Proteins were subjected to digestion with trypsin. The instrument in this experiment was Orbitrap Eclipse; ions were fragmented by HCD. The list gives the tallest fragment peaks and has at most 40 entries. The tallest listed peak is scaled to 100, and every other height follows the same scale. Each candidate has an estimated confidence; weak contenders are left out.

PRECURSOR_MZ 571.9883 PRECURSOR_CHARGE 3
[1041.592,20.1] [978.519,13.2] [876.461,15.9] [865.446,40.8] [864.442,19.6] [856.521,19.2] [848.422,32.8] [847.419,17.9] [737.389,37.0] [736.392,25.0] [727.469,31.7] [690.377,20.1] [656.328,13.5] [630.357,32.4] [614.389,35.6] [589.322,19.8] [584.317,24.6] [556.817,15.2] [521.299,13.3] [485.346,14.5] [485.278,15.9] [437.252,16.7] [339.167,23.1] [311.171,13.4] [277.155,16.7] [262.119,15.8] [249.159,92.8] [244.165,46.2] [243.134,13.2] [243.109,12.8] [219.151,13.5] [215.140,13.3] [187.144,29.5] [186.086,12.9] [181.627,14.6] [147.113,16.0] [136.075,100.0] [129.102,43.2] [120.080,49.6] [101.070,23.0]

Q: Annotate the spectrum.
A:
| m/z | ion |
|---|---|
| 101.07 | a1 |
| 120.08 | immonium F |
| 129.10 | y1-H2O |
| 147.11 | y1 |
| 243.11 | b2 |
| 244.17 | y2 |
| 339.17 | b3-NH3 |
| 437.25 | b4-H2O |
| 485.35 | y4 |
| 521.30 | y9++ |
| 556.82 | y10++ |
| 584.32 | b5-H2O |
| 614.39 | y5 |
| 630.36 | y11++ |
| 656.33 | b6-NH3 |
| 727.47 | y6 |
| 856.52 | y7 |
| 1041.59 | y9 |

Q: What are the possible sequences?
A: QNLVFAGQELELKPK (prob. 99%)

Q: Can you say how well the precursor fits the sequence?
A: Since the calculated m/z is 571.9893, the error works out to -1.8 ppm.